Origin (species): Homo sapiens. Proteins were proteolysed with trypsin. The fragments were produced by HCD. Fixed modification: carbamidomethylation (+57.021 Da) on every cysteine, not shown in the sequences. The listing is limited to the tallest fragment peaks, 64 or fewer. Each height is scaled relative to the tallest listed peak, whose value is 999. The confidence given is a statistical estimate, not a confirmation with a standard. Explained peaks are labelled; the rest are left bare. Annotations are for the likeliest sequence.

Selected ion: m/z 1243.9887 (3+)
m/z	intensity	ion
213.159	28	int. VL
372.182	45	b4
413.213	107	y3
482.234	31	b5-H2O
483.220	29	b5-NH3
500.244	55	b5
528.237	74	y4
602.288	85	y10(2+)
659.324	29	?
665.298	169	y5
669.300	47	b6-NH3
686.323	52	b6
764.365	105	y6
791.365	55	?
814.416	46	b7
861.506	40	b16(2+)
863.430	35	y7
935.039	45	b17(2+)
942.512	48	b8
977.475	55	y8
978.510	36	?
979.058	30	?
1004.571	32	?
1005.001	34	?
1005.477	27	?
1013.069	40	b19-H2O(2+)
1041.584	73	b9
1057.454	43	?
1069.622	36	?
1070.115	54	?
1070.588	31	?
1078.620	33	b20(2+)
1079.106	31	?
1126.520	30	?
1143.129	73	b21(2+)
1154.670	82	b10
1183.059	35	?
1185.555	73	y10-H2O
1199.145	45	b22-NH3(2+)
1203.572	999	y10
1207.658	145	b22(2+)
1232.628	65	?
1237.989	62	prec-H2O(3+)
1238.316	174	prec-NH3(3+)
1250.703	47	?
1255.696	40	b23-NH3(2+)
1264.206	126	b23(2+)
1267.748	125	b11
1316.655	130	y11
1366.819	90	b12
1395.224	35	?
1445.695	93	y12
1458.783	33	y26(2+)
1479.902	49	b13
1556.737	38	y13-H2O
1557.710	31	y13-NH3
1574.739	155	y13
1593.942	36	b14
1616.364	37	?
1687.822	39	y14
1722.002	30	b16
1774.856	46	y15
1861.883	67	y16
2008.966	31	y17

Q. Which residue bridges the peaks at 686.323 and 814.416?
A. A residue mass of 128.095, that of lysine (K), matches the observed gap of 128.093.

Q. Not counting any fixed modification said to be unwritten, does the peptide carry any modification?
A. No modification to report.

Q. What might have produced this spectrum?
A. VGNTQWKKVLIVLNGAFSSIEEIPENVVHDHEK (prob. 99%)

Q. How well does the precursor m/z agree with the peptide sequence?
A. Referenced to the computed m/z of 1243.9915, the error is -2.2 ppm.

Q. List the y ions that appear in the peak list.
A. y3, y4, y5, y6, y7, y8, y10, y11, y12, y13, y14, y15, y16, y17 and y26.

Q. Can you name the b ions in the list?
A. b4, b5, b6, b7, b8, b9, b10, b11, b12, b13, b14, b16, b17, b20, b21, b22 and b23.